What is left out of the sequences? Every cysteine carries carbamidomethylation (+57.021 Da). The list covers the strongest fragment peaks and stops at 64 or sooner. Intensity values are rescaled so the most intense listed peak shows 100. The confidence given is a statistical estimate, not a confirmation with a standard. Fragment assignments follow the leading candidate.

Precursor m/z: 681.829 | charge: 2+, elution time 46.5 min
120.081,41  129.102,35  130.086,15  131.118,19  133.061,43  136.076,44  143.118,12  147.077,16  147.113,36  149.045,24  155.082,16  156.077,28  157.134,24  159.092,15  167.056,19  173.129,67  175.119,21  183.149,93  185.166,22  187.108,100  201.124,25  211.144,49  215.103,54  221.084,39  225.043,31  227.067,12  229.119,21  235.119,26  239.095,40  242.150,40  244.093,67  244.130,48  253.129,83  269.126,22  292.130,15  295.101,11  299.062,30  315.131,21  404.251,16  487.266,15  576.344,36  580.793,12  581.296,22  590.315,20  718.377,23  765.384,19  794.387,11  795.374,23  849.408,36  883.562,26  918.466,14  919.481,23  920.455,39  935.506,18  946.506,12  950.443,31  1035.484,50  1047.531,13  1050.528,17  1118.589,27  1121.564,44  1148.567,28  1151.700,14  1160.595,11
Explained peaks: 129.102 = y_1-H2O, 130.086 = y_1-NH3, 147.113 = y_1, 187.108 = a_2, 215.103 = b_2, 315.131 = internal-QAD, 404.251 = y_4, 590.315 = y_6, 718.377 = y_7, 849.408 = y_8, 920.455 = y_9, 1035.484 = y_10, 1148.567 = y_11
Putative peptide: DVLDAMQADSGIK (0.99)
Formula: C56H95N15O22S

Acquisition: Conditions of this sample: organism: Turritopsis sp; material: early stolon; treatment: mechanical injury. Cleavage enzyme: trypsin. The fragmentation method was HCD, and the measurements were made on LTQ Orbitrap.